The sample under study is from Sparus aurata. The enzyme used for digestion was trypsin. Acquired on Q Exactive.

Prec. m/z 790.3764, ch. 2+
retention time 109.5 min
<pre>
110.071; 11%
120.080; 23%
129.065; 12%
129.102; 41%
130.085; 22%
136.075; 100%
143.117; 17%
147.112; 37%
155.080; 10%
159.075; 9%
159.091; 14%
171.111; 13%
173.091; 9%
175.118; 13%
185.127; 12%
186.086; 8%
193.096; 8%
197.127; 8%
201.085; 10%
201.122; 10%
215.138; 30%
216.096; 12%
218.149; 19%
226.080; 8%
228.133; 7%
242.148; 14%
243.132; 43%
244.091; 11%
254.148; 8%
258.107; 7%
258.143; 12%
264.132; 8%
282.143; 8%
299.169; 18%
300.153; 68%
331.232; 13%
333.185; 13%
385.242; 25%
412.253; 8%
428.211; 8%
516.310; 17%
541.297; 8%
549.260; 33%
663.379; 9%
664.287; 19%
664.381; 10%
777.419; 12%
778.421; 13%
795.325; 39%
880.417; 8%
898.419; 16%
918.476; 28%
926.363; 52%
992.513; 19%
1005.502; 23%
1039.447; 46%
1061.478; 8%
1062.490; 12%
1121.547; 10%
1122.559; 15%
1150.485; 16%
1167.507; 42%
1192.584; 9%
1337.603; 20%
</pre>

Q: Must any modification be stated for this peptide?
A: None.

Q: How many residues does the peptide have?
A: Length: 14 residues.

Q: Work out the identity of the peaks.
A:
  175.118 y1 +R
  333.185 y3 +TG
  549.260 y5 +SE
  664.287 y6 +D
  795.325 y7 +M
  926.363 y8 +M
  1039.447 y9 +L
  1167.507 y10 +Q
  1337.603 y12 +GI
  243.132 b2 +IE
  300.153 b3 +G
  541.297 b5 +IQ
  1150.485 y10-NH3
  282.143 b3-H2O
  215.138 a2
  299.169 internal-GIQ
  412.253 internal-GIQL
  428.211 internal-EGIQ

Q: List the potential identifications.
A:
1. IEGIQLMMDSETGR 0.99
Likely also present: TGVEQGPTAGYLAESQNFGQLAK/3 at m/z 789.39, with y1 147.112, b2 159.075, y2 218.149, b3 258.143, y3 331.232, y5 516.310, y6 663.379, y7 777.419, b10 898.419, y9 992.513, b11 1061.478, y10 1121.547, y11 1192.584